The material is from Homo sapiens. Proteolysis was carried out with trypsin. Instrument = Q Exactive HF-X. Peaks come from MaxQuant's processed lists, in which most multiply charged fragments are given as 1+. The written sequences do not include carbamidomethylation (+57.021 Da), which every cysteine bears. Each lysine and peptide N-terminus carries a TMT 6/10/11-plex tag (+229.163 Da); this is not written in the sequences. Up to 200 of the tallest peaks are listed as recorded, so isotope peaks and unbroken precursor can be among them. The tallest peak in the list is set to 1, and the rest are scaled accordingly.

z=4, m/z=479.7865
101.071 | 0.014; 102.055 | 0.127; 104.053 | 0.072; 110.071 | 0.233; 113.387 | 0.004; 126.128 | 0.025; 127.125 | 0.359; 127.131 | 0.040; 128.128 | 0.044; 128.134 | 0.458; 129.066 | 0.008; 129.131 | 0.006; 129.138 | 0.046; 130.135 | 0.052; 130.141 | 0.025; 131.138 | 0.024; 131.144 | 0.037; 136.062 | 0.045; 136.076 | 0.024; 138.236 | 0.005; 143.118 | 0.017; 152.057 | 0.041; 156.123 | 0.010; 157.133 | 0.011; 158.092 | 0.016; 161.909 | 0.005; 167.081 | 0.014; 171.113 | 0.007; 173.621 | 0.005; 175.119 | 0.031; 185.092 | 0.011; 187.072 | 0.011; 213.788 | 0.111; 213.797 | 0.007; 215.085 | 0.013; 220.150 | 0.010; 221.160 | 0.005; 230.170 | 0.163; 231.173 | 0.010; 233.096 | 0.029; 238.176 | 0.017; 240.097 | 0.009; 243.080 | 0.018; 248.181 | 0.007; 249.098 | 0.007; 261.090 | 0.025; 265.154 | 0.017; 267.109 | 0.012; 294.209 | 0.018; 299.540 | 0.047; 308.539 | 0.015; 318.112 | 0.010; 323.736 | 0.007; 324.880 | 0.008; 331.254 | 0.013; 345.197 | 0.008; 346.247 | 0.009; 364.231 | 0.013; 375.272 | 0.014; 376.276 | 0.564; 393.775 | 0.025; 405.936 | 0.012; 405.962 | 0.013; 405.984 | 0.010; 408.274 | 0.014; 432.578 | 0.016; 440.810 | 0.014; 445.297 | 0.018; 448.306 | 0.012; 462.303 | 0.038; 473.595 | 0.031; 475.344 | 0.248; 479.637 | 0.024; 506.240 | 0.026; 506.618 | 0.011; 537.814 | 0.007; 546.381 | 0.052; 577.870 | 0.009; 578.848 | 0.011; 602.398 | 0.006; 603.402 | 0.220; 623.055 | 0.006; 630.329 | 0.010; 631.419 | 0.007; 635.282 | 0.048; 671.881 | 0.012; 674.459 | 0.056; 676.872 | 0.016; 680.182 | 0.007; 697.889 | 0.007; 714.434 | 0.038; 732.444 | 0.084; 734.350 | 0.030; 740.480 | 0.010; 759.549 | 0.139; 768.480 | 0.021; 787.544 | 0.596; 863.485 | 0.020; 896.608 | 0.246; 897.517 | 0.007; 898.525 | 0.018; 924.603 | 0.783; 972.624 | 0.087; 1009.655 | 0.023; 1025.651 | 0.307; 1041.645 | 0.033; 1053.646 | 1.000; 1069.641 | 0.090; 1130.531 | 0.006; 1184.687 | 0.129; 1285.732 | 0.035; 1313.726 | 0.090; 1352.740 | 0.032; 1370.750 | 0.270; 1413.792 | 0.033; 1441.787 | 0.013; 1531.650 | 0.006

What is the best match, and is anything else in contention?
- SKLHEMEGAVK (confidence 99%)

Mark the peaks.
internal GA-CO at 101.071; Imm-E at 102.055; Imm-M at 104.053; Imm-H at 110.071; tag reporter at 126.128; tag reporter at 127.125; tag reporter at 127.131; tag reporter at 128.128; tag reporter at 128.134; internal GA at 129.066; tag reporter at 129.131; tag reporter at 129.138; tag reporter at 130.135; tag reporter at 130.141; tag reporter at 131.138; tag reporter at 131.144; internal AV-CO at 143.118; internal AV at 171.113; internal EG at 187.072; cleaved tag at 230.170; cleaved tag M+1 at 231.173; internal EM-CO at 233.096; y2++ at 238.176; internal EM-H2O at 243.080; internal HE-H2O at 249.098; internal EM at 261.090; internal HE at 267.109; internal MEG at 318.112; y1 at 376.276; y2 at 475.344; y3 at 546.381; y4 at 603.402; b2 at 674.459; b8-H2O++ at 676.872; y5-H2O at 714.434; y5 at 732.444; a3 at 759.549; b3 at 787.544; y6 at 863.485; a4 at 896.608; b4 at 924.603; a5 at 1025.651; b5 at 1053.646; b6 at 1184.687; a7 at 1285.732; b7 at 1313.726; b8-H2O at 1352.740; b8 at 1370.750; a9 at 1413.792; b9 at 1441.787

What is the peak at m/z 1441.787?
At m/z 1441.787 the ion is b9, which denotes the first 9 residues (SKLHEMEGA), charge 1+.

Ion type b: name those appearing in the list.
b2, b3, b4, b5, b6, b7, b8 and b9.

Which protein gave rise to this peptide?
Myosin-11 (MYH11, P35749), residues 1799 to 1809.